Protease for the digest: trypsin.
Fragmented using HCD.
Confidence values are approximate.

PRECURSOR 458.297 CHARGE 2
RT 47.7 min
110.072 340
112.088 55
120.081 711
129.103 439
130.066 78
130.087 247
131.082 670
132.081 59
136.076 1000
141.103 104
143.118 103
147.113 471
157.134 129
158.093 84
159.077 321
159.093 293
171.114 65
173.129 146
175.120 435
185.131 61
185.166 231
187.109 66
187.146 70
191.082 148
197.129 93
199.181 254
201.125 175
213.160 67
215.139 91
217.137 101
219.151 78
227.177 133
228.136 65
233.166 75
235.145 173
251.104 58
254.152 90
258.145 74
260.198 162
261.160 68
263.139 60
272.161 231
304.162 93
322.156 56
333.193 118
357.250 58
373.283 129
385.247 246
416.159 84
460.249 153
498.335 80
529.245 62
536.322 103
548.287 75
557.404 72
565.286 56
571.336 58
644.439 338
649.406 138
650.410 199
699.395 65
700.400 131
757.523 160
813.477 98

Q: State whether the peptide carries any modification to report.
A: No.

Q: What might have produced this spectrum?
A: SALSAILLK, 99%

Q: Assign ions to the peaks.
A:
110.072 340 n/a
112.088 55 n/a
120.081 711 n/a
129.103 439 y1-H2O
130.066 78 n/a
130.087 247 y1-NH3
131.082 670 a2
132.081 59 n/a
136.076 1000 n/a
141.103 104 n/a
143.118 103 n/a
147.113 471 y1
157.134 129 n/a
158.093 84 n/a
159.077 321 b2
159.093 293 n/a
171.114 65 n/a
173.129 146 n/a
175.120 435 n/a
185.131 61 n/a
185.166 231 n/a
187.109 66 n/a
187.146 70 n/a
191.082 148 n/a
197.129 93 n/a
199.181 254 n/a
201.125 175 n/a
213.160 67 n/a
215.139 91 n/a
217.137 101 n/a
219.151 78 n/a
227.177 133 n/a
228.136 65 n/a
233.166 75 n/a
235.145 173 n/a
251.104 58 n/a
254.152 90 b3-H2O
258.145 74 n/a
260.198 162 y2
261.160 68 n/a
263.139 60 n/a
272.161 231 b3
304.162 93 n/a
322.156 56 n/a
333.193 118 n/a
357.250 58 n/a
373.283 129 y3
385.247 246 internal LSAI
416.159 84 n/a
460.249 153 n/a
498.335 80 n/a
529.245 62 n/a
536.322 103 n/a
548.287 75 n/a
557.404 72 y5
565.286 56 n/a
571.336 58 n/a
644.439 338 y6
649.406 138 n/a
650.410 199 n/a
699.395 65 n/a
700.400 131 n/a
757.523 160 y7
813.477 98 n/a

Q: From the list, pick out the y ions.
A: y1, y2, y3, y5, y6 and y7.